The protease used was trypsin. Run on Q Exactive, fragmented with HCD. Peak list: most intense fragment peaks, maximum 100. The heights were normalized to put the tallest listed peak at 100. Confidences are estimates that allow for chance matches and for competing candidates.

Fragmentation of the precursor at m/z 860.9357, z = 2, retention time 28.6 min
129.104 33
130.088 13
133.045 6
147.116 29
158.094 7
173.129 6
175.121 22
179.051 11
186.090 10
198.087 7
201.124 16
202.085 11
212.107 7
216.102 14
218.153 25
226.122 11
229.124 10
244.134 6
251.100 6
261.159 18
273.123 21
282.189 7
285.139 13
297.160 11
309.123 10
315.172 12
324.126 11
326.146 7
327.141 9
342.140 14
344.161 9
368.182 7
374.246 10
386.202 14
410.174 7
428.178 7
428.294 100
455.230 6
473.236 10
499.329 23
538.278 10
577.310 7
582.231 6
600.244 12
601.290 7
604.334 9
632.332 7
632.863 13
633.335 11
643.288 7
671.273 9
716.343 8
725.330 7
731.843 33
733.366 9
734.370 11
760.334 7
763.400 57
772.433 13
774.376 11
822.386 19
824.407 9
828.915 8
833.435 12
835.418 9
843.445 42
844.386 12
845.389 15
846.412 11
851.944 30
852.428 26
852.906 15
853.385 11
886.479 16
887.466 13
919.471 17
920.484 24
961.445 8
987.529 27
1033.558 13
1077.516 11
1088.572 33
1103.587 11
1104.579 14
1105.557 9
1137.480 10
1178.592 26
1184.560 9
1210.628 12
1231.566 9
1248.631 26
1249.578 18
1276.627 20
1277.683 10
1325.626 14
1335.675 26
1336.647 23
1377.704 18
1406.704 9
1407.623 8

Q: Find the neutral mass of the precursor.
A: Computed: 1719.857 Da. Method: (m/z − 1.00728) × 2.

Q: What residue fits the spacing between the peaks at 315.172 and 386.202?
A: The separation is 71.030, consistent with alanine (A) at residue mass 71.037.

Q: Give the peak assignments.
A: y_4 at 428.294 | y_1-H2O at 129.104 | y_10 at 1088.572 | y_9 at 987.529 | y_11 at 1248.631 | y_2 at 218.153 | y_5 at 499.329 | b_2 at 201.124 | y_8 at 886.479 | b_4 at 386.202 | y_1-NH3 at 130.088 | y_7 at 772.433 | b_3 at 315.172 | b_3-H2O at 297.160 | b_5 at 473.236 | y_13 at 1406.704 | y_11-NH3 at 1231.566 | b_5-H2O at 455.230 | a_2 at 173.129 | immonium C(cam) at 133.045

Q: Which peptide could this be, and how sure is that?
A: ISNASC[Carbamidomethyl]TTNC[Carbamidomethyl]LAPLAK
Confidence: 99%

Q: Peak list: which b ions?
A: b2, b3, b4 and b5.

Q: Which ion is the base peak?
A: The peak at m/z 428.294 is the ion y_4, which here means the last 4 residues (PLAK), charge 1+.

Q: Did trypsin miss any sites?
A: There are none.